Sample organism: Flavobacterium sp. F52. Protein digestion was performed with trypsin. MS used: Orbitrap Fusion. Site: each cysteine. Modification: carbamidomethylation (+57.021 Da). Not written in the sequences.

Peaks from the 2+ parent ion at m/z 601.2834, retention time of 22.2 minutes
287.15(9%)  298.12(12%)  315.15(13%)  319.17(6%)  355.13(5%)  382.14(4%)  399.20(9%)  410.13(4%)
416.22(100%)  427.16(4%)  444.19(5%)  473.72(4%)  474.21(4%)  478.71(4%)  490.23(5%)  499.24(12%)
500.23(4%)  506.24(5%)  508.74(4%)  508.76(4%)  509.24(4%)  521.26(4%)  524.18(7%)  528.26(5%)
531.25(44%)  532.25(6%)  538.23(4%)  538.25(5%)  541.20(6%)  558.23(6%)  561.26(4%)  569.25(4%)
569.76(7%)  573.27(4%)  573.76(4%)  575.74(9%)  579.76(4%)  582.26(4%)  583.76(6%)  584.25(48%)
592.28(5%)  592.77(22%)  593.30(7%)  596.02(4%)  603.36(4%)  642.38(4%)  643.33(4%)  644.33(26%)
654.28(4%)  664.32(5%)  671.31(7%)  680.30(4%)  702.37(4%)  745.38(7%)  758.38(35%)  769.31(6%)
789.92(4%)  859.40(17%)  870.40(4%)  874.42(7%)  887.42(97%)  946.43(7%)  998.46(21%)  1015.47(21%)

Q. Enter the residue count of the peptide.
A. 10 residues in total.

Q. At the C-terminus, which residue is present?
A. Arginine, R.

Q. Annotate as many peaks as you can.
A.
ion	m/z
y3 +SGR	319.17
y4 +P	416.22
y5 +D	531.25
y6 +L	644.33
y7 +N	758.38
y8 +E	887.42
y9 +Q	1015.47
b2 +WQ	315.15
b3 +E	444.19
b4 +N	558.23
b5 +L	671.31
y4-NH3	399.20
y8-NH3	870.40
y9-NH3	998.46
y9-H2O^2	499.24
b2-NH3	298.12
b3-NH3	427.16
b4-NH3	541.20
b5-NH3	654.28
b6-NH3	769.31
a2	287.15
precursor-H2O^2	592.28
precursor-NH3^2	592.77

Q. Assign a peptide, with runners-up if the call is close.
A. WQENLDPSGR
ID confidence: almost certain

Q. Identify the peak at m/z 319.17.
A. The ion observed at m/z 319.17 is y3. It represents the last 3 residues (SGR), charge 1+.

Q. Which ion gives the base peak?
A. Peak at m/z 416.22, assigned y4: the last 4 residues (PSGR), charge 1+.

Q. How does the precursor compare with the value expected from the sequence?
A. The m/z calculates to 601.2835, so the error is -0.1 ppm.

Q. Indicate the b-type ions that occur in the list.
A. b2, b3, b4 and b5.